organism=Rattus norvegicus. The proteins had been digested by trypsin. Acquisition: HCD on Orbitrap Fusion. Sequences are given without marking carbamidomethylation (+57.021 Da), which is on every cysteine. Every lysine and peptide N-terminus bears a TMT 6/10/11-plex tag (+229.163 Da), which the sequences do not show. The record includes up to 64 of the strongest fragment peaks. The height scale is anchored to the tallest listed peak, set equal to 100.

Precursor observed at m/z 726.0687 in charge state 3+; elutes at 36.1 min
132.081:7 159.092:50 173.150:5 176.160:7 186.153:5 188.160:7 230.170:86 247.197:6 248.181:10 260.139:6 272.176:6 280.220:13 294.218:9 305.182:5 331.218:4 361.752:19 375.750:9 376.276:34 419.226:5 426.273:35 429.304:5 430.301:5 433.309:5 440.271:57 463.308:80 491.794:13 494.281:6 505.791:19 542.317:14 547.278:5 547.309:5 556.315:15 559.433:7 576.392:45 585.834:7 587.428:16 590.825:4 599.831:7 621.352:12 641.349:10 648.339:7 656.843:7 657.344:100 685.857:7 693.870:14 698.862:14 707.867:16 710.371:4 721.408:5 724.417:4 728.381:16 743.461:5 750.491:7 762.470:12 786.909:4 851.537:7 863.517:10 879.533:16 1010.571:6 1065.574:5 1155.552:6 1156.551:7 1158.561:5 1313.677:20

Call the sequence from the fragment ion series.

The precursor ion at m/z 726.0687 carries charge 3+, so its neutral mass is 2175.184 Da.

The y-ion series, read from the C-terminus, with a start of 19.018 (water plus a proton):
y1 376.276: +357.258 = K(+229.16)
y2 463.308: +87.032 = S
y3 576.392: +113.084 = L/I
y4 762.470: +186.078 = W
y5 863.517: +101.047 = T
y7 1065.574: +202.057 = a gap, perhaps D + S
From: last y ion; to: whole peptide (MH+); difference: 1110.62 = residues left unassigned

Reading from the N-terminal end, the b series starts at a proton (1.007):
b1 587.428: +586.421 = K(+229.16) with the terminal +229.16
b2 750.491: +163.063 = Y
b3 879.533: +129.042 = E
b4 1010.571: +131.038 = M
b ion 1313.677: +303.106 = residues left unassigned

From b 1010.571, y 1065.574 and the neutral mass: 101.05 = T

Sequence with mass gaps: KYEMT(202.057 Da)TWLSK. L = Leu or Ile.

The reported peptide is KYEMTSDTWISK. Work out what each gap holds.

202.057 = SD (calculated 202.059)
Calculated mass 2175.185 Da; observed 2175.184 Da.

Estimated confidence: near certain
Peaks accounted for: 159.092 imm. W, 230.170 intact tag, 294.218 b1++, 375.750 b2++, 376.276 y1, 440.271 b3++, 463.308 y2, 505.791 b4++, 547.309 b5-H2O++, 556.315 b5++, 559.433 a1, 576.392 y3, 587.428 b1, 590.825 b6-H2O++, 599.831 b6++, 648.339 b7-H2O++, 657.344 b7++, 698.862 b8-H2O++, 707.867 b8++, 750.491 b2, 762.470 y4, 851.537 a3, 863.517 y5, 879.533 b3, 1010.571 b4, 1065.574 y7, 1313.677 b7